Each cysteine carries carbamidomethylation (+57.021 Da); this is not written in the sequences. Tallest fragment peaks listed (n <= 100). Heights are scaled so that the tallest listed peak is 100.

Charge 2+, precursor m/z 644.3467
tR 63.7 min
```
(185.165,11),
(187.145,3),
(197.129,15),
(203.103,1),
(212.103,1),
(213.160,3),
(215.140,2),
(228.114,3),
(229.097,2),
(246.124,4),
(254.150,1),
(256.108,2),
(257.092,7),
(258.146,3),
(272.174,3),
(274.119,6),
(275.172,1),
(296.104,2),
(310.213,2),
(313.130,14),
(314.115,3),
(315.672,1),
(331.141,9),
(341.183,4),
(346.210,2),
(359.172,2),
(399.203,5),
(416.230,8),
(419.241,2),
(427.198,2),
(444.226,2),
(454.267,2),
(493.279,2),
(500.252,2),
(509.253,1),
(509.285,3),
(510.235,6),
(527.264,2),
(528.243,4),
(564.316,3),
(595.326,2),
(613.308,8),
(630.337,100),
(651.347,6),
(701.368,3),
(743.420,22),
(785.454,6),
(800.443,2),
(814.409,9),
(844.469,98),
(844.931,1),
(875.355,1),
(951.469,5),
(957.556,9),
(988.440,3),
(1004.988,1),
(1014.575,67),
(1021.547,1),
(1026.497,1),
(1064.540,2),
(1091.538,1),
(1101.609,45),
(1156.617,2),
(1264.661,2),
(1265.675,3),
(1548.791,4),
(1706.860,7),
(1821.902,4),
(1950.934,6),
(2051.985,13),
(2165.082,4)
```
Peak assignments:
272.174 y2 +PR
419.241 y3 +F
630.337 y5 +PN
315.672 y5 2+
743.420 y6 +I
844.469 y7 +T
957.556 y8 +I
1014.575 y9 +G
1101.609 y10 +S
274.119 b2 +WS
331.141 b3 +G
444.226 b4 +I
613.308 y5-NH3
256.108 b2-H2O
313.130 b3-H2O
527.264 b5-H2O
246.124 a2
416.230 a4
187.145 internal IT-CO
197.129 internal IT-H2O
212.103 internal PN
215.140 internal IT
258.146 internal SGI
359.172 internal PNF
Match: WSGITIPNFPR, 99%
Chemical formula: C61H90N16O15
Theoretical neutral mass: 1286.6772 Da
Observed mass: 1286.679 Da
Residues whose order the peaks leave open: P7-N8, P10-R11
Probable second peptide in the scan: VLPVITEDGTFHSILHYSAFAQK, charge 4, m/z 644.09; its peaks: b2 213.160, y2 275.172, b3 310.213, y3 346.210, y4 493.279, y5 564.316, y6 651.347, y7 814.409, y8 951.469, y13 1548.791, y15 1706.860, y16 1821.902, y17 1950.934, y18 2051.985, y19 2165.082

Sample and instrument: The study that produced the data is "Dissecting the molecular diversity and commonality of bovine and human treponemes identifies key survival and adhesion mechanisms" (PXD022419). Sample details: organism: Treponema phagedenis; material: cell pellet. Enzyme: trypsin. MS/MS acquired on Q Exactive.